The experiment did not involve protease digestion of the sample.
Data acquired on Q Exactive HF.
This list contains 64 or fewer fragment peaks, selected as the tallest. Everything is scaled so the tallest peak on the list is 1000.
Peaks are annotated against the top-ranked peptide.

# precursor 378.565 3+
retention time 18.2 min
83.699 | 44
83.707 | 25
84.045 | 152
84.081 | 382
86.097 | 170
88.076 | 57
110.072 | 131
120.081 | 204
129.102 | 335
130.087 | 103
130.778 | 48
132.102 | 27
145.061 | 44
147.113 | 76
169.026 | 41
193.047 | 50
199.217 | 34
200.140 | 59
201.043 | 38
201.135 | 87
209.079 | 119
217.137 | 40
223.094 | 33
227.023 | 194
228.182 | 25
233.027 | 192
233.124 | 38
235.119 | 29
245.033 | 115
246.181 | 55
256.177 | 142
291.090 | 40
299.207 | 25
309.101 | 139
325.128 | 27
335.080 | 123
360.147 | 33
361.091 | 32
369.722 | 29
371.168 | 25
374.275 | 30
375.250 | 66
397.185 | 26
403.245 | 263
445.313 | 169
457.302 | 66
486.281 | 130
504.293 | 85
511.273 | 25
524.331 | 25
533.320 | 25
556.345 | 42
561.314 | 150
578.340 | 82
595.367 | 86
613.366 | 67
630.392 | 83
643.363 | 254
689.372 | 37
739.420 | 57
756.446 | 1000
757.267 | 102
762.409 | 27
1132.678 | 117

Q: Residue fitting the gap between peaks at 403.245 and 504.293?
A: Between the peaks lies a gap of 101.048, matching threonine (T), for which the residue mass is 101.048.

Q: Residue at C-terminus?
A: Lysine, written K.

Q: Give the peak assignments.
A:
147.113  y1
246.181  y2
374.275  y3
445.313  y4
630.392  y6
256.177  b2
403.245  b3
504.293  b4
561.314  b5
689.372  b6
129.102  y1-H2O
130.087  y1-NH3
556.345  y5-NH3
613.366  y6-NH3
120.081  b2-NH3^2
486.281  b4-H2O
228.182  a2
375.250  a3
533.320  a5
299.207  int(AKV)
84.045  imm. Q-NH3
84.081  imm. K-NH3

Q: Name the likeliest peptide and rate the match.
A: RVFTGQAKVK
Match confidence: 0.99

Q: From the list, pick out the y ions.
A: y1, y2, y3, y4 and y6.